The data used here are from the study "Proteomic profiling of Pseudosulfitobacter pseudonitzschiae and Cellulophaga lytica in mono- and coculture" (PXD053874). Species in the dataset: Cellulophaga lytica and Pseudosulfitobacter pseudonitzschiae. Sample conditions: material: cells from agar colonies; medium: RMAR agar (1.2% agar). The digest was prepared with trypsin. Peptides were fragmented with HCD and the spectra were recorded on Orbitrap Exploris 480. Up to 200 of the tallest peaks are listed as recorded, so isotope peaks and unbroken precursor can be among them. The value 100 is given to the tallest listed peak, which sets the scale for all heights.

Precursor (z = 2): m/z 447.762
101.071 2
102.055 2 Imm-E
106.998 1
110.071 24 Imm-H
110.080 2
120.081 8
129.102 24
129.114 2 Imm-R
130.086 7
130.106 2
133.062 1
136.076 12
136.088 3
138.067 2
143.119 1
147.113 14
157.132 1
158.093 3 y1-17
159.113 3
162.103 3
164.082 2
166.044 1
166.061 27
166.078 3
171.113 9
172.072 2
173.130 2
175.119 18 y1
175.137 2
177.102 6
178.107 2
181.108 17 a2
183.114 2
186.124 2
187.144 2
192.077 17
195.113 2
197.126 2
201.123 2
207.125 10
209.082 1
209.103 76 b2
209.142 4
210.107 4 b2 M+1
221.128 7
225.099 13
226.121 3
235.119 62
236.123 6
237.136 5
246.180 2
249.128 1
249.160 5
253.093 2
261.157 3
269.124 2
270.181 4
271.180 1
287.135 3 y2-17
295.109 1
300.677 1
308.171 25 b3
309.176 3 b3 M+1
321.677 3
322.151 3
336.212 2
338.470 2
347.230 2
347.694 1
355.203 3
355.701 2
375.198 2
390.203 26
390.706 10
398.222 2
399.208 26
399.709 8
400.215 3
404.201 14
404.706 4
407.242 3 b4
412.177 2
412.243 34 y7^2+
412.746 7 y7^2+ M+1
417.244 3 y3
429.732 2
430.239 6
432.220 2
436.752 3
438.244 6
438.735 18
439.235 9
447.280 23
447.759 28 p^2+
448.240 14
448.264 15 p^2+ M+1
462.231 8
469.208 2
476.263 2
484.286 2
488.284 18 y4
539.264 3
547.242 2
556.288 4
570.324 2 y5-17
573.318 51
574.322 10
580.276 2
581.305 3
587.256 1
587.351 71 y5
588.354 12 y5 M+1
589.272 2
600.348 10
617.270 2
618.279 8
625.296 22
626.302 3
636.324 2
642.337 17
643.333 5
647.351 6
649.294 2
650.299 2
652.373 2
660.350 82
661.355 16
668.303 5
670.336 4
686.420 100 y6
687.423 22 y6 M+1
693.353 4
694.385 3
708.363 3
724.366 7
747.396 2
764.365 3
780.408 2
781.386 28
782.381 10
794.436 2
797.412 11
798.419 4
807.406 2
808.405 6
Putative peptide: AHVVALER
Est. probability: 99%
Formula: C39H67N13O11 | Calculated mass: 893.5083 Da | Bond coverage: 6 of 7 | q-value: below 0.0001 | Source protein: UDP-glucose 4-epimerase (Celly_1621, F0RAA1) | Residues: 243-250 | Taxon: Cellulophaga lytica | Precursor neutral mass: 893.509 Da
Another precursor seems to contribute: IGVYSNNK, 2+, precursor 447.74. Ions: y1 147.113, b2 171.113, y2 261.157, b3 270.181, y3 375.198, y4 462.231, y5 625.296, y6 724.366, y7 781.386